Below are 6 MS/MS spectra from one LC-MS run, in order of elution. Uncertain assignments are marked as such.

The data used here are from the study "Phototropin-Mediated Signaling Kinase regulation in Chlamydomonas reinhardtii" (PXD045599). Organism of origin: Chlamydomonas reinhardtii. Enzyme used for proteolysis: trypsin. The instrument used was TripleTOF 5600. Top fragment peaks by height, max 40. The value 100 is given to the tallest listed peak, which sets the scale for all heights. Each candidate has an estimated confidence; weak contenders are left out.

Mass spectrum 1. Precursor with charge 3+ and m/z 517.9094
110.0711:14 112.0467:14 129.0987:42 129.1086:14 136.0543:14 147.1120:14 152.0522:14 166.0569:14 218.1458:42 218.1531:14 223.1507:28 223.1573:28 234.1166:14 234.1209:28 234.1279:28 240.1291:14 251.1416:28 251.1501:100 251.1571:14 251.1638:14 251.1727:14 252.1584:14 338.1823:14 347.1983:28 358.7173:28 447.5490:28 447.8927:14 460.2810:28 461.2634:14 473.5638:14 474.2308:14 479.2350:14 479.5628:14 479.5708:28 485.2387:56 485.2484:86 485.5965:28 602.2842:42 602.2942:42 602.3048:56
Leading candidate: LHSSDS(ph)EQKLEAK (possible) or LHSS(ph)DSEQKLEAK (unlikely) or LHS(ph)SDSEQKLEAK (unlikely)
Positional isomers that this scan does not fully resolve.
Source protein: ABC transporter domain-containing protein (CHLRE_12g547300v5, A0A2K3D6G1)
Measured neutral mass: 1550.706 Da
Interpreted peaks, assuming the first: 110.0711 immonium H, 147.1120 y1, 218.1531 y2, 223.1573 a2, 251.1501 b2, 338.1823 b3, 347.1983 y3, 358.7173 y6²⁺, 460.2810 y4, 485.2484 precursor-H3PO4³⁺, 602.2942 y11-H3PO4²⁺

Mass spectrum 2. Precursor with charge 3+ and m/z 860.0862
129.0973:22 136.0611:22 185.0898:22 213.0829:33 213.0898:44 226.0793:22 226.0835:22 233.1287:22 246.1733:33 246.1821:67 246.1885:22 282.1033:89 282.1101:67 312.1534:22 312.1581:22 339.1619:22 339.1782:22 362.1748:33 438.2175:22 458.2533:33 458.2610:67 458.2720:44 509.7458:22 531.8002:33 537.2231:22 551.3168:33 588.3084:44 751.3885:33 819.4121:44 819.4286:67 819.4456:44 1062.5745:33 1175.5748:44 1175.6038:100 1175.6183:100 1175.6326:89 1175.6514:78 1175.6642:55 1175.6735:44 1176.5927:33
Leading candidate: S(ph)SSPDVSLGKDHIPGTTPYTPDVK (unlikely) or SSS(ph)PDVSLGKDHIPGTTPYTPDVK (unlikely) or SSSPDVS(ph)LGKDHIPGTTPYTPDVK (unlikely) or SS(ph)SPDVSLGKDHIPGTTPYTPDVK (unlikely)
Positional isomers that this scan does not fully resolve.
Measured neutral mass: 2577.237 Da
Interpreted peaks, assuming the first: 246.1821 y2, 312.1581 int(PDV), 362.1748 int(TPY), 458.2610 y4, 588.3084 y11²⁺, 819.4286 y7, 1175.6038 y11

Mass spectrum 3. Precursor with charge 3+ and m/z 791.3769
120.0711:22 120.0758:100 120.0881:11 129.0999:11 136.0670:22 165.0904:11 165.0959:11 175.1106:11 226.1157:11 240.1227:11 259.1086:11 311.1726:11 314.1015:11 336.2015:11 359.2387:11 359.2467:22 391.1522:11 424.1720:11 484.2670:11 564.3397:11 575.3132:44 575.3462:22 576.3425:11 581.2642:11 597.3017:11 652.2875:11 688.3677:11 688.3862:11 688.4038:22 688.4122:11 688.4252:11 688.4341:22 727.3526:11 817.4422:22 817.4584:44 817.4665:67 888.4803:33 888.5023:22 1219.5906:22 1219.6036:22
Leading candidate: FQDKPQDT(ph)IDDTAELTDALR (likely) or FQDKPQDTIDDT(ph)AELTDALR (unlikely)
Positional isomers that this scan does not fully resolve.
Source protein: Mg-protoporphyrin IX chelatase (CHLRE_05g242000v5, A8I531)
Measured neutral mass: 2371.109 Da
Interpreted peaks, assuming the first: 259.1086 b2-NH3, 359.2387 y3, 575.3132 y5, 688.4038 y6, 727.3526 b6-NH3, 817.4422 y7, 888.4803 y8, 1219.5906 y11

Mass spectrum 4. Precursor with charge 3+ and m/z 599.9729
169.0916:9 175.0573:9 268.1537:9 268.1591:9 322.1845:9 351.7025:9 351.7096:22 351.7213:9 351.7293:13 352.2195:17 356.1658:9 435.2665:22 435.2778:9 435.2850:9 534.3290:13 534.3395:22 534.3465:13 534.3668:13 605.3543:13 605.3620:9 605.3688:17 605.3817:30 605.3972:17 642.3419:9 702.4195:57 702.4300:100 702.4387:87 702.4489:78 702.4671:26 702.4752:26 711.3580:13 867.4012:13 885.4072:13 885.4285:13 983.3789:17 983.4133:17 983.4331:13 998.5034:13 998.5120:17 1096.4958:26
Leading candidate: S(ph)SSGGRLEELPAVLFR (unlikely) or SS(ph)SGGRLEELPAVLFR (unlikely) or SSS(ph)GGRLEELPAVLFR (unlikely)
Positional isomers that this scan does not fully resolve.
Source protein: Uncharacterized protein (CHLRE_12g530850v5, A0A2K3D4T2)
Measured neutral mass: 1796.897 Da
Interpreted peaks, assuming the first: 322.1845 y2, 351.7213 y6²⁺, 435.2665 y3, 534.3395 y4, 605.3817 y5, 702.4300 y6, 885.4072 b9-H3PO4, 983.3789 b9, 998.5034 b10-H3PO4

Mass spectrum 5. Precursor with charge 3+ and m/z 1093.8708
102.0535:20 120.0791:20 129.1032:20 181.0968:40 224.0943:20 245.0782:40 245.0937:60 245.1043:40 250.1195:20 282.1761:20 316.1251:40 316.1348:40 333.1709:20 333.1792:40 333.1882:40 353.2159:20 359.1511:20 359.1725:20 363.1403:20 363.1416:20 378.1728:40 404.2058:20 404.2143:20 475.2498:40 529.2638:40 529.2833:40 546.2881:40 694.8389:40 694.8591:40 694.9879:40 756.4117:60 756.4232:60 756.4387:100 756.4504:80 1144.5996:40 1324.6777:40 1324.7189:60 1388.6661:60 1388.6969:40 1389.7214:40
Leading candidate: AVAESAVDVESYVDELDVPM(ox)AESTPLAAAGEK (probable)
Molecular formula: C140H223N33O55S
Bonds covered: 8 of 31
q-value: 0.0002
Source protein: Small ribosomal subunit protein uS10 domain-containing protein (CHLRE_03g195650v5, A8IWQ1)
Measured neutral mass: 3278.591 Da
Interpreted peaks: 102.0535 immonium E, 129.1032 y1-H2O, 316.1348 int(PM(ox)A), 333.1792 y3, 353.2159 int(PLAA), 404.2143 y4, 475.2498 y5, 529.2638 b6, 546.2881 y6, 694.8389 y14²⁺, 756.4232 y8, 1144.5996 y12, 1324.6777 y14-CH4SO, 1388.6661 y14

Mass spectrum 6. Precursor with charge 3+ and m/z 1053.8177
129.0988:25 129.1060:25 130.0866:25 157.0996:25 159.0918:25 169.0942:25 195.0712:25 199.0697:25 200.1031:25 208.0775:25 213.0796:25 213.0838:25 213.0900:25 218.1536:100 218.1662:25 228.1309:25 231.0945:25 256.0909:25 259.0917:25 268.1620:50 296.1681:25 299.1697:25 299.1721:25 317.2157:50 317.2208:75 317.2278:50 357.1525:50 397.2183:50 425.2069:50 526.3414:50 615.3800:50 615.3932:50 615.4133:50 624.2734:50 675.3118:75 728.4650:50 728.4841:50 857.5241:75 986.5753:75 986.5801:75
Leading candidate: GVETGS(ph)EPGLEYDADSEDELEELAQVVAK (unlikely) or GVETGSEPGLEYDADS(ph)EDELEELAQVVAK (unlikely) or GVET(ph)GSEPGLEYDADSEDELEELAQVVAK (unlikely) or GVETGSEPGLEY(ph)DADSEDELEELAQVVAK (unlikely)
Positional isomers that this scan does not fully resolve.
Measured neutral mass: 3158.431 Da
Interpreted peaks, assuming the first: 129.1060 a2, 130.0866 y1-NH3, 157.0996 b2, 218.1536 y2, 299.1721 int(AQV), 317.2208 y3, 615.3800 y6, 728.4650 y7, 857.5241 y8, 986.5753 y9